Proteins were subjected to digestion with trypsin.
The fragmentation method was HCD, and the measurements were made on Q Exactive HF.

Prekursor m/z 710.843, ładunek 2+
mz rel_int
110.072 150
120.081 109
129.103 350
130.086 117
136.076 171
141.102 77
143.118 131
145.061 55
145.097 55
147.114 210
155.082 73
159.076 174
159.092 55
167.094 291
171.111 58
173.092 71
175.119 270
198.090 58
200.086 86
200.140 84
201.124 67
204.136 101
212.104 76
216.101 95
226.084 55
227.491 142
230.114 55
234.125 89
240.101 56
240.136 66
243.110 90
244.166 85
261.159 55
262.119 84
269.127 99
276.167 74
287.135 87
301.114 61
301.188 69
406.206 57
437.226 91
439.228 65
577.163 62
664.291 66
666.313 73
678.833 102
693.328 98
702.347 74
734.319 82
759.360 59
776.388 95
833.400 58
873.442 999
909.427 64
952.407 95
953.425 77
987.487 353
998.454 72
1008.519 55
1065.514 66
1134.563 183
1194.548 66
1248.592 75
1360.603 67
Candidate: ATNFNPND[+57.0215]TLTR (prob. 70%); something unlisted (prob. 30%)
Observed mass: 1419.671 Da
Labelled peaks: 120.081 imm(F), 145.097 a2, 155.082 b2-H2O, 173.092 b2, 175.119 y1, 269.127 b3-H2O, 276.167 y2, 287.135 b3, 437.226 y7++, 759.360 y6-NH3, 776.388 y6, 873.442 y7, 987.487 y8, 1134.563 y9, 1248.592 y10